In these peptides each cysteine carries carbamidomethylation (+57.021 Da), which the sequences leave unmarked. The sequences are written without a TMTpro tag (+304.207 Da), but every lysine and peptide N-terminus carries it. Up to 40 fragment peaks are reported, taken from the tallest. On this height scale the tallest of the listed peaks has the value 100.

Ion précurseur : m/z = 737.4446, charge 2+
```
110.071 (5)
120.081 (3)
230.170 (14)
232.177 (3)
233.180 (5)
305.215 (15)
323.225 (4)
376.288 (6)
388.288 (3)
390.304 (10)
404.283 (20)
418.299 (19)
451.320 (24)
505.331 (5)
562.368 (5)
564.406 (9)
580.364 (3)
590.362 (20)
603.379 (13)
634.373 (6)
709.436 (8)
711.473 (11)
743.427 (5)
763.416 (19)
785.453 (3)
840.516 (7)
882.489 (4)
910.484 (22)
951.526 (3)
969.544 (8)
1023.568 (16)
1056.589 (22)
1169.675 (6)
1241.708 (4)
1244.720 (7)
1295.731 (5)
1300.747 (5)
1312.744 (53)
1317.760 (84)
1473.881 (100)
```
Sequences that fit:
- ISEEFLK: 0.99
Matched intensity: 50%; Bond coverage: 6 of 6; Residues the ladder does not order: none
Matched peaks:
451.32 y1
564.41 y2
711.47 y3
840.52 y4
1056.59 y6
418.30 b1
505.33 b2
634.37 b3
763.42 b4
910.48 b5
1023.57 b6
390.30 a1
882.49 a5
1473.88 p
120.08 F immonium
305.22 intact tag

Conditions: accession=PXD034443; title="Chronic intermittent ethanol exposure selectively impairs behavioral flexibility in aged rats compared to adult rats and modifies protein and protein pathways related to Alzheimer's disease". The sample was obtained from Rattus norvegicus. Recorded for this sample: material: hippocampus; time: young adult (8 weeks old at start); tmt mix: ethanol gavage and water gavage rats; fraction: 3. enzyme=trypsin. Measured on Q Exactive HF.